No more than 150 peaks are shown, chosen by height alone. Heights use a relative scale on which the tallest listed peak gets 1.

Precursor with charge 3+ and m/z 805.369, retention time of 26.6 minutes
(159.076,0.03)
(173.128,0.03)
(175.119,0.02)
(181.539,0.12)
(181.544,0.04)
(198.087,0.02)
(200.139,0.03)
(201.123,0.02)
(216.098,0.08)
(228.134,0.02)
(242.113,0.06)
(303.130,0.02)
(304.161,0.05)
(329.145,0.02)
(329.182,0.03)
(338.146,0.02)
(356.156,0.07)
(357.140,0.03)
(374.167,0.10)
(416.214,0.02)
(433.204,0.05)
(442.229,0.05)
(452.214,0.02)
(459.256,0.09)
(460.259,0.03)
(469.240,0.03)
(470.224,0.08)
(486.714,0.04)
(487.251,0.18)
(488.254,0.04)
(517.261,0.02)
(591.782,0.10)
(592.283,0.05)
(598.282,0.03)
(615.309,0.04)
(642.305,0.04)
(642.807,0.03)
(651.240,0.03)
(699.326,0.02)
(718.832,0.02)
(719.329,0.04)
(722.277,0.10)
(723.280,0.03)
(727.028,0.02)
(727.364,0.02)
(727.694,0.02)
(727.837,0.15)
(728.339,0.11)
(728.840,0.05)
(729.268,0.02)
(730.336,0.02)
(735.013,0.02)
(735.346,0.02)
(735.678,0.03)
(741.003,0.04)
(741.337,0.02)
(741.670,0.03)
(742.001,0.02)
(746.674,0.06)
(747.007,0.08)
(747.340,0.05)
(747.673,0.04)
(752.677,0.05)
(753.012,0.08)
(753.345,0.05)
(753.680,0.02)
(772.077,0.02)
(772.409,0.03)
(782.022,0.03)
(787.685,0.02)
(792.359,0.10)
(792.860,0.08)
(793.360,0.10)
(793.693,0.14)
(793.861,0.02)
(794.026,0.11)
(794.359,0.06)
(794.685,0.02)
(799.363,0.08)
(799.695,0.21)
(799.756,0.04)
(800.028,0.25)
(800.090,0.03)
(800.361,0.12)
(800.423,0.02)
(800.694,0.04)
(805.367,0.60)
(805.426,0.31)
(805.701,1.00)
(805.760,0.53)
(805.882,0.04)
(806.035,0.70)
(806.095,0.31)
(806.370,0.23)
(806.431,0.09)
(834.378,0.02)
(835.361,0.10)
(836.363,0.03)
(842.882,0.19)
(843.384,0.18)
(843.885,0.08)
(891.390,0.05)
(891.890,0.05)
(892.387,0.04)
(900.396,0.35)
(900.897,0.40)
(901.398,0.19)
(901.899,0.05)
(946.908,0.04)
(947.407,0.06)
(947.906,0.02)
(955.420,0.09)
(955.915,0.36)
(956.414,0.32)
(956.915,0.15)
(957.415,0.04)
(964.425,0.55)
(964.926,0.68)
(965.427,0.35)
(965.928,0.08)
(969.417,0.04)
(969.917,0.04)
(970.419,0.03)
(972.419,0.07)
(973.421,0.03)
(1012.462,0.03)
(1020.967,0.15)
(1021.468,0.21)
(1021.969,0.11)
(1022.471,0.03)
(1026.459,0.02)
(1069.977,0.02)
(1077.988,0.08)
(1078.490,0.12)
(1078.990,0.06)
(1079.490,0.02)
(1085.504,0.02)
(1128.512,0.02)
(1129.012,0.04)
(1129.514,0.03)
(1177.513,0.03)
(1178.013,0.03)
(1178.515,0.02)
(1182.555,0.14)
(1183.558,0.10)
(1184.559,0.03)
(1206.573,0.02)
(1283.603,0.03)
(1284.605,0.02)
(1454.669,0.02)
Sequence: ASTNIQDTEGNTPLHLACDEER
Reliability: 99%
Modified residues: none
Share of listed intensity explained: 79%
Bond coverage: 19 of 21
Species: Homo sapiens
Ions assigned: 159.076 [b2], 175.119 [y1], 198.087 [internal TN-H2O], 200.139 [internal NI-CO], 216.098 [internal TN], 228.134 [internal NI], 242.113 [b3-H2O], 303.130 [internal STN], 304.161 [y2], 329.182 [internal TNI], 356.156 [b4-H2O], 357.140 [b4-NH3], 374.167 [b4], 416.214 [internal STNI], 433.204 [y3], 459.256 [a5], 460.259 [a5 isotope], 469.240 [b5-H2O], 470.224 [b5-NH3], 486.714 [y8++], 487.251 [b5], 488.254 [b5 isotope], 591.782 [y10++], 592.283 [y10++ isotope], 598.282 [b6-NH3], 615.309 [b6], 642.305 [y11++], 642.807 [y11++ isotope], 651.240 [y5], 699.326 [y12++], 718.832 [y13-H2O++], 719.329 [y13-NH3++], 722.277 [y6], 723.280 [y6 isotope], 727.837 [y13++], 728.339 [y13++ isotope], 728.840 [y13++ 2nd isotope], 730.336 [b7], 752.677 [y20+++], 753.012 [y20+++ isotope], 753.345 [y20+++ 2nd isotope], 753.680 [y20+++ 3rd isotope], 792.359 [y14++], 792.860 [y14++ isotope], 793.360 [y14++ 2nd isotope], 793.861 [y14++ 3rd isotope], 799.363 [precursor-H2O+++], 799.695 [precursor-NH3+++], 800.028 [precursor-NH3+++ isotope], 800.361 [precursor-NH3+++ 2nd isotope], 800.694 [precursor-NH3+++ 3rd isotope], 805.367 [precursor+++], 805.701 [precursor+++ isotope], 806.035 [precursor+++ 2nd isotope], 806.370 [precursor+++ 3rd isotope], 835.361 [y7], 836.363 [y7 isotope], 842.882 [y15++], 843.384 [y15++ isotope], 843.885 [y15++ 2nd isotope], 891.390 [y16-H2O++], 891.890 [y16-H2O++ isotope], 892.387 [y16-H2O++ 2nd isotope], 900.396 [y16++], 900.897 [y16++ isotope], 901.398 [y16++ 2nd isotope], 901.899 [y16++ 3rd isotope], 955.420 [y17-H2O++], 955.915 [y17-NH3++], 956.414 [y17-NH3++ isotope], 956.915 [y17-NH3++ 2nd isotope], 957.415 [y17-NH3++ 3rd isotope], 964.425 [y17++], 964.926 [y17++ isotope], 965.427 [y17++ 2nd isotope], 965.928 [y17++ 3rd isotope], 972.419 [y8], 973.421 [y8 isotope], 1012.462 [y18-NH3++], 1020.967 [y18++], 1021.468 [y18++ isotope], 1021.969 [y18++ 2nd isotope], 1022.471 [y18++ 3rd isotope], 1077.988 [y19++], 1078.490 [y19++ isotope], 1078.990 [y19++ 2nd isotope], 1079.490 [y19++ 3rd isotope], 1085.504 [y9], 1128.512 [y20++], 1129.012 [y20++ isotope], 1129.514 [y20++ 2nd isotope], 1182.555 [y10], 1183.558 [y10 isotope], 1184.559 [y10 2nd isotope], 1283.603 [y11], 1284.605 [y11 isotope], 1454.669 [y13]

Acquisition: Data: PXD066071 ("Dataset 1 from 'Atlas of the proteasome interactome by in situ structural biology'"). The analysed material came from Homo sapiens. Recorded for this sample: treatment: in situ SDA crosslinking with UV; fraction: SEC fraction 7. Enzyme used for proteolysis: trypsin. The spectra were recorded on Orbitrap Eclipse.